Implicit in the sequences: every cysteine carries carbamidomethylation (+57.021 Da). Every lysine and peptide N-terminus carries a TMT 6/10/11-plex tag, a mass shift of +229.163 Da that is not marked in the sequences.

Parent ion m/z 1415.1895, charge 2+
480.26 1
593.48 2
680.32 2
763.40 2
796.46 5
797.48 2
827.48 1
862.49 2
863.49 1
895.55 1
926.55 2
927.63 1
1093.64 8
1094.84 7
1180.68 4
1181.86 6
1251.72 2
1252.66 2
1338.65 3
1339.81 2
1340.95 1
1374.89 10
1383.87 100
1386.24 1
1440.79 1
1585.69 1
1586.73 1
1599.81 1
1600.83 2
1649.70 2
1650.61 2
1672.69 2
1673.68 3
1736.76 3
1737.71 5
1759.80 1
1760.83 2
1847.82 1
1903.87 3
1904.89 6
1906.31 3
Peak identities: b2 480.26, b4 680.32, y4 796.46, y4 iso1 797.48, y5 895.55, y7 1093.64, y8 1180.68, y9 1251.72, y9 iso1 1252.66, y10 1338.65, y10 iso1 1339.81, b13 1649.70, b13 iso1 1650.61, b14 1736.76, y15 1903.87
Candidate peptides: {"SYLSM[Oxidation]VGSCCTSASPTVCFLK": "very high, 99%"}
Chemical formula: C115[13C]8H199N27[15N]2O38S4 | Calculated mass: 2828.3623 Da | Explained intensity: 20% | Bond coverage: 9 of 20 | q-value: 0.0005 | From protein: Vitamin D-binding protein (GC, P02774) | Residues: 181-201 | Organism: Homo sapiens | Neutral mass: 2828.364 Da

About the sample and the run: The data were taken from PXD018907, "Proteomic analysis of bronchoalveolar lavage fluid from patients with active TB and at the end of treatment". Sample organism: Homo sapiens. Sample details: material: bronchoalveolar lavage fluid supernatant; mixed groups: active TB pretreatment and end of treatment in one TMT set; extract: albumin and IgG depleted, C18 StageTip fractionated peptides; fraction: fraction 8. Digestion enzyme: trypsin. Fragmentation: CID; instrument: Orbitrap Fusion Lumos. The fragment scans are low resolution (about ±0.5 m/z).